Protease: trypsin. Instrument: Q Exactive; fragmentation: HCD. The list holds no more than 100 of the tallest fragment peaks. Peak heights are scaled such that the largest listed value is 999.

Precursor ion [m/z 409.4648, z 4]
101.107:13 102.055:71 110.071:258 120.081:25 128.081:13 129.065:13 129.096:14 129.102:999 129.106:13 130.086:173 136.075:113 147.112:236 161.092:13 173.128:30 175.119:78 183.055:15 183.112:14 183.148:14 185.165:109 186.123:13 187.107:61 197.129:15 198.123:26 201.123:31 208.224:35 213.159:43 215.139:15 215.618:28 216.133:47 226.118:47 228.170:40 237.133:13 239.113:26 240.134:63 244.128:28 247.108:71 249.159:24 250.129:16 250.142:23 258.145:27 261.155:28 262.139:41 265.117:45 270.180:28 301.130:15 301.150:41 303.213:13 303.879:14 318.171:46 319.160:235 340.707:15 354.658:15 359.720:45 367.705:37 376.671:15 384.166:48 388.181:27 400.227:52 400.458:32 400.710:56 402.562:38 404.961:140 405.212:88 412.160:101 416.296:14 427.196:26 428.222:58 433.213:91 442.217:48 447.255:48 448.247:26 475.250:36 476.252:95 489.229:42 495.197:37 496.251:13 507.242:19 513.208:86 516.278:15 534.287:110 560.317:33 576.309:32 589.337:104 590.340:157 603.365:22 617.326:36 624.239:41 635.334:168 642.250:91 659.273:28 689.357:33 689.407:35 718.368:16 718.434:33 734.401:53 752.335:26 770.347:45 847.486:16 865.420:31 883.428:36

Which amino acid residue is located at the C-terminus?
Lysine, K.

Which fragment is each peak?
147.11 y1 +K, 262.14 y2 +D, 319.16 y3 +G, 447.26 y4 +K, 534.29 y5 +S, 635.33 y6 +T, 318.17 y6²⁺, 734.40 y7 +V, 367.71 y7²⁺, 847.49 y8 +L, 402.56 y11³⁺ +TEK, 448.25 y12³⁺ +H, 301.15 b7³⁺, 129.10 y1-H2O, 130.09 y1-NH3, 244.13 y2-H2O, 215.62 y4-NH3²⁺, 516.28 y5-H2O, 617.33 y6-H2O, 412.16 b3-H2O, 513.21 b4-H2O, 642.25 b5-H2O, 770.35 b6-H2O, 883.43 b7-H2O, 442.22 b7-H2O²⁺, 102.06 a1, 265.12 a2, 404.96 p-H2O⁴⁺, 405.21 p-NH3⁴⁺, 173.13 internal-VT-CO, 183.11 internal-VT-H2O, 185.17 internal-LV-CO, 186.12 internal-KG, 198.12 internal-SK-H2O, 201.12 internal-VT, 213.16 internal-LV, 216.13 internal-SK, 239.11 internal-HT, 240.13 internal-EK-H2O, 258.15 internal-EK, 301.13 internal-YH, 388.18 internal-SKGD, 496.25 internal-HTEK, 101.11 K immonium, 110.07 H immonium, 136.08 Y immonium

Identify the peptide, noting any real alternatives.
  EYHTEKLVTSKGDK, very high, 99%

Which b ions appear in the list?
b7.

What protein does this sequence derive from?
Fibrinogen alpha chain (FGA, P02671), residues 427 to 440.

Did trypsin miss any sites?
The chain stayed uncut after K6 and K11, which makes 2.

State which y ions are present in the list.
y1, y2, y3, y4, y5, y6, y7, y8, y11 and y12.